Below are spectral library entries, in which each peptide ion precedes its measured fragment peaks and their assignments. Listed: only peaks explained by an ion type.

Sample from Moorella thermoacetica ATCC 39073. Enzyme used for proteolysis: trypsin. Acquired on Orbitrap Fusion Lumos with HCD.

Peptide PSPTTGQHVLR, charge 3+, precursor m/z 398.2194
• 110.072 / 0.71 "Imm-H"
• 157.097 / 1.00 "a2"
• 175.120 / 0.40 "y1"
• 185.092 / 0.46 "b2"
• 262.669 / 0.13 "y4²⁺"
• 288.203 / 0.25 "y2"
• 355.210 / 0.13 "y6²⁺"
• 387.271 / 0.34 "y3"
• 405.733 / 0.28 "y7²⁺"
• 456.257 / 0.21 "y8²⁺"
• 504.786 / 0.24 "y9²⁺"
• 524.332 / 0.49 "y4"
• 652.392 / 0.12 "y5"
• 709.412 / 0.64 "y6"
• 810.459 / 0.91 "y7"
• 911.506 / 0.82 "y8"
Conf.: 99%

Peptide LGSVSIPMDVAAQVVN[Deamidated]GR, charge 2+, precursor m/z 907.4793
• 171.113 / 0.02 "b2"
• 175.119 / 0.02 "y1"
• 232.141 / 0.20 "y2"
• 240.134 / 0.08 "b3-H2O"
• 258.145 / 0.05 "b3"
• 339.203 / 0.04 "b4-H2O"
• 344.127 / 0.04 "internal-PMD"
• 347.168 / 0.03 "y3"
• 398.242 / 0.03 "internal-AQVV"
• 426.234 / 0.06 "b5-H2O"
• 443.196 / 0.03 "internal-PMDV"
• 446.236 / 0.02 "y4"
• 514.234 / 0.02 "internal-PMDVA"
• 539.319 / 0.02 "b6-H2O"
• 545.302 / 0.02 "y5"
• 629.313 / 0.02 "y12²⁺"
• 673.367 / 0.02 "y6"
• 744.401 / 0.04 "y7"
• 815.439 / 0.06 "y8"
• 914.508 / 0.12 "y9"
• 1029.535 / 0.04 "y10"
• 1160.574 / 0.04 "y11"
• 1239.624 / 0.02 "y12-H2O"
• 1240.603 / 0.03 "y12-NH3"
• 1257.627 / 1.00 "y12"
• 1370.714 / 0.04 "y13"
• 1457.742 / 0.07 "y14"
Conf.: 99%